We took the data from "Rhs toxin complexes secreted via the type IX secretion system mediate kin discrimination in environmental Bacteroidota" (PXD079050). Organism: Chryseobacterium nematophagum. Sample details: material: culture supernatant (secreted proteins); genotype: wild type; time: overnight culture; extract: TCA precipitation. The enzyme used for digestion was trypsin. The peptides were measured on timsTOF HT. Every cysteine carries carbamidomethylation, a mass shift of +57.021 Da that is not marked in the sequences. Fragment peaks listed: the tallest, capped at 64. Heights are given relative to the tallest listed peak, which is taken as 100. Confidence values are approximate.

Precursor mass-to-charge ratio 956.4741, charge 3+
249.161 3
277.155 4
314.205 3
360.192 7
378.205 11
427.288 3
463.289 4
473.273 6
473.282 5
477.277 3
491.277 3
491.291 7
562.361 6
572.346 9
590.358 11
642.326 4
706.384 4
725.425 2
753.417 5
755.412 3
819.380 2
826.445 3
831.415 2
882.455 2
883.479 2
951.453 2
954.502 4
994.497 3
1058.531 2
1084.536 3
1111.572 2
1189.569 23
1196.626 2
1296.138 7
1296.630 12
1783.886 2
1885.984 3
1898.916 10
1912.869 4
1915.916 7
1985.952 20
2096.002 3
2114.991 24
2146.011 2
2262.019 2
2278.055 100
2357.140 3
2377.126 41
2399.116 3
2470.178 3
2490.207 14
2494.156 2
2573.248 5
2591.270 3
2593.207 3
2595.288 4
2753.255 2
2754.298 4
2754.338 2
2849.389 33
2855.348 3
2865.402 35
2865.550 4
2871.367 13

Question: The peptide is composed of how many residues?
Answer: It has 24 residues.

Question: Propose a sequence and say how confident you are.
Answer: LYTLVYESDENESKIEQALNFAYK
Estimated probability: 99%

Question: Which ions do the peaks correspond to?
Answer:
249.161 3 a2
277.155 4 b2
314.205 3 unassigned
360.192 7 b3-H2O
378.205 11 b3
427.288 3 unassigned
463.289 4 a4
473.273 6 b4-H2O
473.282 5 unassigned
477.277 3 unassigned
491.277 3 unassigned
491.291 7 b4
562.361 6 a5
572.346 9 b5-H2O
590.358 11 b5
642.326 4 y5
706.384 4 y12^2
725.425 2 a6
753.417 5 b6
755.412 3 y6
819.380 2 unassigned
826.445 3 y7
831.415 2 unassigned
882.455 2 b7
883.479 2 unassigned
951.453 2 unassigned
954.502 4 y8
994.497 3 unassigned
1058.531 2 unassigned
1084.536 3 b9
1111.572 2 unassigned
1189.569 23 unassigned
1196.626 2 y10
1296.138 7 y22^2
1296.630 12 y22^2 13C
1783.886 2 y15
1885.984 3 unassigned
1898.916 10 y16
1912.869 4 unassigned
1915.916 7 unassigned
1985.952 20 y17
2096.002 3 b18-NH3
2114.991 24 y18
2146.011 2 unassigned
2262.019 2 unassigned
2278.055 100 y19
2357.140 3 unassigned
2377.126 41 y20
2399.116 3 unassigned
2470.178 3 b21-NH3
2490.207 14 y21
2494.156 2 unassigned
2573.248 5 y22-H2O
2591.270 3 y22
2593.207 3 unassigned
2595.288 4 unassigned
2753.255 2 unassigned
2754.298 4 y23
2754.338 2 unassigned
2849.389 33 unassigned
2855.348 3 unassigned
2865.402 35 unassigned
2865.550 4 unassigned
2871.367 13 unassigned

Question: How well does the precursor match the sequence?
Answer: The calculated m/z is 956.4710, so the error is +3.2 ppm.

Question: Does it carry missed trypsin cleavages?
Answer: 1: after K14.